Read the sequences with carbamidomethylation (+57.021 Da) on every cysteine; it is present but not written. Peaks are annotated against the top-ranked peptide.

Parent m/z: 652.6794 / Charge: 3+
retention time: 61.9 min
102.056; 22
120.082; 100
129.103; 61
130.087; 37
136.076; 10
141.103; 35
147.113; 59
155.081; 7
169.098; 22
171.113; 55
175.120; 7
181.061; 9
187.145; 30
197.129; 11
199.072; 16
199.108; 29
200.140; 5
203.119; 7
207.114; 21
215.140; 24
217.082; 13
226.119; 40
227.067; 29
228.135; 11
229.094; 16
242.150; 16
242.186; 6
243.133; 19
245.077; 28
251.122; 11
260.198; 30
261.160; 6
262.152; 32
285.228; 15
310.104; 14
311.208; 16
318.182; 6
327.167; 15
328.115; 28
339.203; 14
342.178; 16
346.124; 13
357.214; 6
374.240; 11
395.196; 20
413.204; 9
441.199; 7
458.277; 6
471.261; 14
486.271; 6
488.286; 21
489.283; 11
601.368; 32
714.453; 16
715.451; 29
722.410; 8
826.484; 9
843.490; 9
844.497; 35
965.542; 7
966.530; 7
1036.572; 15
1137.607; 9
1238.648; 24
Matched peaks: 120.082 imm(F); 129.103 y1-H2O; 130.087 y1-NH3; 147.113 y1; 171.113 a2; 187.145 y3++; 199.108 b2; 226.119 internal PAG; 242.150 a3; 242.186 y2-H2O; 260.198 y2; 318.182 internal GIF; 327.167 b4; 339.203 internal PAGI; 486.271 internal PAGIF; 722.410 y6; 965.542 y8; 1036.572 y9
Shortlist: {"TPAGIFMTTADKDSFLLK": 0.99}
Mods: none | Monoisotopic mass: 1955.0074 Da | Precursor error: +4.6 ppm | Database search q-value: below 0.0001 | Residues the ladder does not order: T1-P2, A3-G4, I5-T9, D11-K12, D13-F15
Likely co-fragmented peptide: EDTLEILNNLK (2+, m/z 651.35): 245.077 b2; 346.124 b3; 374.240 y3; 488.286 y4; 601.368 y5; 714.453 y6

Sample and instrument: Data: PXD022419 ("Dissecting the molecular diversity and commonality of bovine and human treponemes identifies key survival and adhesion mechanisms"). Sample details: material: cell pellet. The enzyme used for digestion was trypsin. These spectra were measured on Q Exactive.